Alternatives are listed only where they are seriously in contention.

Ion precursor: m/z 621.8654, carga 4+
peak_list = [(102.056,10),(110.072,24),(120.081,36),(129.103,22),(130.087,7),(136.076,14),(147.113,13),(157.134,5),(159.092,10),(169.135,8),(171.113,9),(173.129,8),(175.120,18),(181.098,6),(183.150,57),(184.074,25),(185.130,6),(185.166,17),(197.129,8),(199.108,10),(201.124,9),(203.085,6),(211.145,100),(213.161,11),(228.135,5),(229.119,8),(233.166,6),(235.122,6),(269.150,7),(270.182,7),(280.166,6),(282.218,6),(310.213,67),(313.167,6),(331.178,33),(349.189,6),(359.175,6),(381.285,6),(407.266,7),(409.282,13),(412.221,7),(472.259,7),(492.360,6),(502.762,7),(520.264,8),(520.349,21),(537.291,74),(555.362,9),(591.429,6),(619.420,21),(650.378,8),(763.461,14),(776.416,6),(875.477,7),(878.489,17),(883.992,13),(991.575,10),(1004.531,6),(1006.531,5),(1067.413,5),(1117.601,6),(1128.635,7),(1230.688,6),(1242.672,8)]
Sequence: PLVPLVVPTVNLNHLDLIPHQR - 0.99
Mods: none | Chemical formula: C115H190N32O29 | Precursor error: -2.1 ppm | Explained intensity: 68% | Cleavages seen: 14 of 21 | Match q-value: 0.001 | Source protein: Aspartate-semialdehyde dehydrogenase (hom-1, Q7SF95) | Location: 117-138 | Precursor neutral mass: 2483.432 Da | Residues the ladder does not order: P1-L2, P8-L12, P19-Q21
Annotation:
110.072  immonium H
169.135  VP-28 internal
171.113  PT-28 internal
173.129  TV-28 internal
175.120  y1
181.098  PT-18 internal
183.150  a2
185.166  LV-28 internal
197.129  VP internal
199.108  PT internal
201.124  TV internal
211.145  b2
213.161  LV internal
228.135  NL internal
229.119  LD internal
235.122  PH internal
269.150  y4^2
282.218  a3
310.213  b3
407.266  b4
409.282  VPLV internal
412.221  PTVN internal
492.360  a5
520.264  y4-17
520.349  b5
537.291  y4
591.429  a6
619.420  b6
650.378  y5
763.461  y6
875.477  y15-17^2
878.489  y7
883.992  y15^2
991.575  y8
1128.635  y9
1242.672  y10

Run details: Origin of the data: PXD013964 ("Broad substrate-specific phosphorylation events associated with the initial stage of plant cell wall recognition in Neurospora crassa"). Origin (species): Neurospora crassa. Sample conditions: strain: FGSC 2489; genotype: wild type; medium: Vogel's salts, pre-grown on 2% sucrose; treatment: D-xylose; dose: 2 mM; time: 2 minute. Peptides were produced with trypsin as the protease. Instrument of acquisition: Q Exactive.